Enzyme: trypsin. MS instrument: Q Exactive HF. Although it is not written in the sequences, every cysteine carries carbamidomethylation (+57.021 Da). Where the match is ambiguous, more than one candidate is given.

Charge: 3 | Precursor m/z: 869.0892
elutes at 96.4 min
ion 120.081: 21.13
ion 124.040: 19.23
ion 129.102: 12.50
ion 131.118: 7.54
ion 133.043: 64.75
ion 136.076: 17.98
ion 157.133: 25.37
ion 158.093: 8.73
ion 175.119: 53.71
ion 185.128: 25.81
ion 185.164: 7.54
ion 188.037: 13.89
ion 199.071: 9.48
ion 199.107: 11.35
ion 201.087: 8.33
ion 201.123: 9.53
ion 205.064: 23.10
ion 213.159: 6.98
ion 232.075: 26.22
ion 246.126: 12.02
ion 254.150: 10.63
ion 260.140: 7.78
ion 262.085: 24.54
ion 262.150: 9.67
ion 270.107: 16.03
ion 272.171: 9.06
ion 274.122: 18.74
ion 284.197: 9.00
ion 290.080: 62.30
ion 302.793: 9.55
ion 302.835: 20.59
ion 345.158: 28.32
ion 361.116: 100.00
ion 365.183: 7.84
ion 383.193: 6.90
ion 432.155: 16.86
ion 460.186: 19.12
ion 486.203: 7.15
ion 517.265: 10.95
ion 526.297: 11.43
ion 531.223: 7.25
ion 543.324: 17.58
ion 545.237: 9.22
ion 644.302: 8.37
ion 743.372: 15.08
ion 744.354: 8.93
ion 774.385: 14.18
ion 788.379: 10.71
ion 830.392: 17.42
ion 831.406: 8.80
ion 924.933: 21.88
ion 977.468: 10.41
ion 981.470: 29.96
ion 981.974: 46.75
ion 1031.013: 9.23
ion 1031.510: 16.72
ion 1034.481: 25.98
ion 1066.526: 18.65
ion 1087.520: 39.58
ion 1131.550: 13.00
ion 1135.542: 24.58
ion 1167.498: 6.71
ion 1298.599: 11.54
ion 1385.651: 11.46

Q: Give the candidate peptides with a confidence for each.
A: {"LACEAVLCLSSGTRPSECAPALSR": "99%"}

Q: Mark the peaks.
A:
  361.116 internal-ACE
  133.043 imm. C(cam)
  175.119 y1
  981.974 y18²⁺ iso1
  1087.520 y10
  981.470 y18²⁺
  345.158 b3
  185.128 b2
  157.133 a2
  924.933 y17²⁺
  460.186 internal-CEAV
  1066.526 y20²⁺
  543.324 y5
  432.155 internal-ACEA
  1031.510 y19²⁺ iso1
  774.385 y7
  526.297 y5-NH3
  788.379 y15²⁺
  262.150 y2
  1031.013 y19²⁺
  545.237 b5
  284.197 internal-AVL
  158.093 y1-NH3
  644.302 b6
Looks chimeric with: GM[Oxidation]FSYTGFSPEQVDR/2 at m/z 868.88, with b2 205.064, y6 743.372, y8 977.468, y9 1034.481, y10 1135.542, y11 1298.599